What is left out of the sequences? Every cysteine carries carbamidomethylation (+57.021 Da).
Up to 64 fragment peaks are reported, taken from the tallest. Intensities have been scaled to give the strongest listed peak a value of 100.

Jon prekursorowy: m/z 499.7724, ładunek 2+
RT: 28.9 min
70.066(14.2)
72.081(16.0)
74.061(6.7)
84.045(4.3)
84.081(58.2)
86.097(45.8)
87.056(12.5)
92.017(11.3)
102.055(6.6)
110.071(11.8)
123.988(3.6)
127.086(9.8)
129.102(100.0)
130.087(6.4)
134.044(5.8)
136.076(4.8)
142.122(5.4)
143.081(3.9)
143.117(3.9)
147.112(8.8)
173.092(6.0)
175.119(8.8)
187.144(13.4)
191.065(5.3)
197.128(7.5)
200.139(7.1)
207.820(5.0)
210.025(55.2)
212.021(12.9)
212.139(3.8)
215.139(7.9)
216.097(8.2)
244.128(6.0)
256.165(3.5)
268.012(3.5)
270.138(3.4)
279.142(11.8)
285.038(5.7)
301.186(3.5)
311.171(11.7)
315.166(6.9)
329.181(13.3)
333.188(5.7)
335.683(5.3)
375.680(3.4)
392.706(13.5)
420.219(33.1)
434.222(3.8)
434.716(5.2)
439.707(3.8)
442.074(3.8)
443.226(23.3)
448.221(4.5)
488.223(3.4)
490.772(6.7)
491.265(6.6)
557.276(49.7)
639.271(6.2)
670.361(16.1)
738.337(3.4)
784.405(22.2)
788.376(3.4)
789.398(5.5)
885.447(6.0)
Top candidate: LTNLHSASR
ID confidence: confident, 99%
Precursor error: -0.2 ppm | Bonds covered: 7 of 8 | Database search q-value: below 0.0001 | Source protein: Phthiocerol/phthiodiolone dimycocerosyl transferase (RAM_03305, A0A9R0NR74) | Location: 345-353 | Species: Amycolatopsis mediterranei | Neutral mass: 997.530 Da
Peaks accounted for: {"imm(T)": 74.061, "imm(L/I)": 86.097, "imm(N)": 87.056, "imm(H)": 110.071, "y1": 175.119, "a2": 187.144, "b2-H2O": 197.128, "b2": 215.139, "TN internal": 216.097, "y5-H2O^2": 270.138, "y5^2": 279.142, "a3": 301.186, "b3-H2O": 311.171, "b3": 329.181, "y3": 333.188, "y6^2": 335.683, "y7^2": 392.706, "y4": 420.219, "y8-H2O^2": 434.222, "y8-NH3^2": 434.716, "y8^2": 443.226, "precursor-H2O^2": 490.772, "y5": 557.276, "y6": 670.361, "y7": 784.405, "y8": 885.447}

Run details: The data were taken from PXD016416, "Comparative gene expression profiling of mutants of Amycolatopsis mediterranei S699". The specimen is from Amycolatopsis mediterranei S699. Sample conditions: material: cells. The enzyme used for digestion was trypsin. MS instrument: Q Exactive.